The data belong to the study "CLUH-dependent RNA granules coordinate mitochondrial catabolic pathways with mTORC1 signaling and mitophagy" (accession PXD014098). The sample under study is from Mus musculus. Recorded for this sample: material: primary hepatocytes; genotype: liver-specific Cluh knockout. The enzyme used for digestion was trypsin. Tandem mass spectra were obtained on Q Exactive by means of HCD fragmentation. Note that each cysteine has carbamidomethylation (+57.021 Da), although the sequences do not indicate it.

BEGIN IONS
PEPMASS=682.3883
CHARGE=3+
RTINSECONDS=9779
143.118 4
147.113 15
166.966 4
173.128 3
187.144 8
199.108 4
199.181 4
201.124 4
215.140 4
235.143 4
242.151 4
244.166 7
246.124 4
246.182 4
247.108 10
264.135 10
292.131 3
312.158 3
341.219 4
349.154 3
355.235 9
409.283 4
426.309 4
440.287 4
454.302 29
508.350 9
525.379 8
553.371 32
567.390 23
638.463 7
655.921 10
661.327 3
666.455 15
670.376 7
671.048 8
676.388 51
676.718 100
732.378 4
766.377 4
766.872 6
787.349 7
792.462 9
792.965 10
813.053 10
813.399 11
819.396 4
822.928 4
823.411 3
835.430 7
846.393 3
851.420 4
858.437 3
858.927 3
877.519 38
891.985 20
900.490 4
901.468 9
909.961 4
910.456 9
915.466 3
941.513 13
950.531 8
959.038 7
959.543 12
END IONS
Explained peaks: 676.718 precursor-17^3, 676.388 precursor-18^3, 877.519 y16^2, 891.985 b16-17^2, 147.113 y1, 941.513 b17-17^2, 959.543 y17^2 M+1, 264.135 a2, 792.965 y14^2 M+1, 655.921 y11^2, 792.462 y14^2, 187.144 int(IT-28), 950.531 y17-17^2, 835.430 b15-17^2, 959.038 y17^2, 215.140 int(IT), 246.182 y2, 900.490 b16^2, 349.154 b3, 292.131 b2
Peptide call: QYGITGDNVRRELLALVK (confidence 90%)
Mods: none
Chemical formula: C90H153N27O27
Mass error: +0.1 ppm
Backbone bonds with an ion: 7 of 17
Taxon: Mus musculus
Measured neutral mass: 2044.143 Da
Order taken from the database: T5-D7, N8-L16